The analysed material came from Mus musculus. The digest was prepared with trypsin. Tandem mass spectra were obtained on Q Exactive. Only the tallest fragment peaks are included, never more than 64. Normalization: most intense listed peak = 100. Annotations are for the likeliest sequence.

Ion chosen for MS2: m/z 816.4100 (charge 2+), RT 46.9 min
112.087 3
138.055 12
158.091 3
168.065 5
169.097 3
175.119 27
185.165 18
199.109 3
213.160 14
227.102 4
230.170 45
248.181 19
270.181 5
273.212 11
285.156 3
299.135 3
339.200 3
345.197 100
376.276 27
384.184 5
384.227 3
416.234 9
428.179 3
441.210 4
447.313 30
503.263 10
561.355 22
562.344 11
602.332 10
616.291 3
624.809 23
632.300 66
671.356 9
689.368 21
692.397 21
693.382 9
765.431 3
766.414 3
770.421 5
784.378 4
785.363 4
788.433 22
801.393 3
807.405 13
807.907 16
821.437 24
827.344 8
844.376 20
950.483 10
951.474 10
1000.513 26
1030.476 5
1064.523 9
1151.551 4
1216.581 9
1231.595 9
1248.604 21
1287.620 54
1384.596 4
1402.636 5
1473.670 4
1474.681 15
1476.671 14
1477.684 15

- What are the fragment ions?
  376.276 y1, 447.313 y2, 561.355 y3, 692.397 y4, 821.437 y5, 950.483 y6, 1064.523 y7, 1151.551 y8, 1248.604 y9, 624.809 y9^2, 213.160 b2, 270.181 b3, 384.227 b4, 616.291 y9-17^2, 1402.636 y11-17, 185.165 a2, 807.405 precursor-18^2, 807.907 precursor-17^2, 285.156 internal-LGN, 299.135 internal-NPS, 428.179 internal-PSNE, 230.170 tag ion

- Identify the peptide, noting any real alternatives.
  VLGNPSNEEMNAK[TMT6plex] 90%